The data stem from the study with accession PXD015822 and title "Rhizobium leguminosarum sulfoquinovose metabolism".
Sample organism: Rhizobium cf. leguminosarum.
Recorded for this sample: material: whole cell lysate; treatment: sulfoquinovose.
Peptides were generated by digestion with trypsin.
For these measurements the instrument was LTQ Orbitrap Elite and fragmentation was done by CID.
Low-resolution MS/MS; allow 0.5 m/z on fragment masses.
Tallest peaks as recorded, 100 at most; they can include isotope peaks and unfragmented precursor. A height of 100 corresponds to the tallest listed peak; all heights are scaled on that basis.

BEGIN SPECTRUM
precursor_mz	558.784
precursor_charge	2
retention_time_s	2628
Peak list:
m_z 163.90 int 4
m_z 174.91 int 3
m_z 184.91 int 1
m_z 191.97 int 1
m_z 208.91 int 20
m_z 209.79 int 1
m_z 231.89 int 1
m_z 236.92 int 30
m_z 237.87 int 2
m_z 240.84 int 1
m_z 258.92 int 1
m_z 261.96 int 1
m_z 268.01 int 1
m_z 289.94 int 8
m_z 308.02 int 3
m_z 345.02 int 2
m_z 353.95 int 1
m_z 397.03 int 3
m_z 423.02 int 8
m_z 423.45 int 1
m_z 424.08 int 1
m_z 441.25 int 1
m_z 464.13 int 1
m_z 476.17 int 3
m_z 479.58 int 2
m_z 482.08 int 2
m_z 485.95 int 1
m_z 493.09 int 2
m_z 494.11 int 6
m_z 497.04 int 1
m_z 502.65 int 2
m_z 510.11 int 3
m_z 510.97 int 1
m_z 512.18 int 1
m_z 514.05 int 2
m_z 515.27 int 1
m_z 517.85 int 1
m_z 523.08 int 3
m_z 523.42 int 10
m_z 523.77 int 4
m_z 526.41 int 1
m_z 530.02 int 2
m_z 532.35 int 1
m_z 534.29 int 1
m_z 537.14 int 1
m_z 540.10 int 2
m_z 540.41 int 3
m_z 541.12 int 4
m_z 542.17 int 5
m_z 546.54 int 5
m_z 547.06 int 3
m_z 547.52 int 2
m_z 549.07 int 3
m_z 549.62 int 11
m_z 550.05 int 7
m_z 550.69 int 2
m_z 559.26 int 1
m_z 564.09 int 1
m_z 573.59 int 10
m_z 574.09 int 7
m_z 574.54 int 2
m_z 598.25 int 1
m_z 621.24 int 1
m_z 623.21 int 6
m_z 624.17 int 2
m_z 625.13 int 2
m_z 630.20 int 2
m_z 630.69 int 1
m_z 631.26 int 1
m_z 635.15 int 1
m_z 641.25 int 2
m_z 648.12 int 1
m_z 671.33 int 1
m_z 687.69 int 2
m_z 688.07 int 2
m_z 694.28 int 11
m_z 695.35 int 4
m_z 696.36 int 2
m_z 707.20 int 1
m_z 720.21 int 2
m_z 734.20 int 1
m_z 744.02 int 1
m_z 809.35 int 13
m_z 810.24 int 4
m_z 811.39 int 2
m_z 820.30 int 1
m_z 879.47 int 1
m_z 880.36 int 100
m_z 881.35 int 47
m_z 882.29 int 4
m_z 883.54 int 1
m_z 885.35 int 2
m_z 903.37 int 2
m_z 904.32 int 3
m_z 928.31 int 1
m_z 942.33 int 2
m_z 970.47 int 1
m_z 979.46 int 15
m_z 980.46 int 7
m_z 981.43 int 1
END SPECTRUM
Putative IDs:
* HVADAFMLGR, probability 0.99
PTMs: none
Elemental formula: C49H77N15O13S
Calculated monoisotopic mass: 1115.5546 Da
Source protein: D-galactose 1-dehydrogenase (GGI64_001106, A0A7Z0IWT8)
Measured neutral mass: 1115.553 Da
Order not shown by the fragments: F6-L8
Marked peaks:
174.91 → y1
694.28 → y6
809.35 → y7
880.36 → y8
979.46 → y9
236.92 → b2
308.02 → b3
423.02 → b4
494.11 → b5
885.35 → b8
289.94 → b3-H2O
208.91 → a2
549.62 → prec-H2O++
695.35 → y6 M+1
810.24 → y7 M+1
881.35 → y8 M+1
980.46 → y9 M+1